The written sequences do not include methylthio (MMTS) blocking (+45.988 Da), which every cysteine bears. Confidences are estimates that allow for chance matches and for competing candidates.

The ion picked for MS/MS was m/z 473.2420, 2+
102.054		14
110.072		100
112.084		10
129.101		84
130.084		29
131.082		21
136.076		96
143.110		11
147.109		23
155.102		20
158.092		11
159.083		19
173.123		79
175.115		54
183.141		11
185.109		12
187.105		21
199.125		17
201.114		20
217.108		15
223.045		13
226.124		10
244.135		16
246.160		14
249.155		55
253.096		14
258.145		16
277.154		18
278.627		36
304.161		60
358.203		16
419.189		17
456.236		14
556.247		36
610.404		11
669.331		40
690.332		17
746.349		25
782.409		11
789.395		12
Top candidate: YLIHDER
ID confidence: secure
Modifications: none | Elemental formula: C42H64N12O13 | Explained intensity: 39% | Bonds covered: 5 of 6 | From protein: Small ribosomal subunit protein uS17 (rpsQ, A8FP12) | Location: 43-49 | Neutral mass: 944.469 Da | Residues whose order the peaks leave open: E6-R7
Peak labels: 102.054 [immonium E] | 110.072 [immonium H] | 136.076 [immonium Y] | 158.092 [y1-NH3] | 277.154 [b2] | 278.627 [y4(2+)] | 304.161 [y2] | 419.189 [y3] | 556.247 [y4] | 669.331 [y5] | 782.409 [y6]

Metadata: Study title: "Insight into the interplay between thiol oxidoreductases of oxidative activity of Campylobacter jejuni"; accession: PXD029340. Source organism: Campylobacter jejuni subsp. jejuni 81116. Experimental condition: strain: 81116; genome: CP000814; material: cells; extract: periplasmic proteins (osmotic shock, TCA precipitation); medium: BHI with 5% fetal bovine serum; time: 16-18 h; setting: microaerobic, 37 °C. Digested with trypsin. Instrument of acquisition: Q Exactive.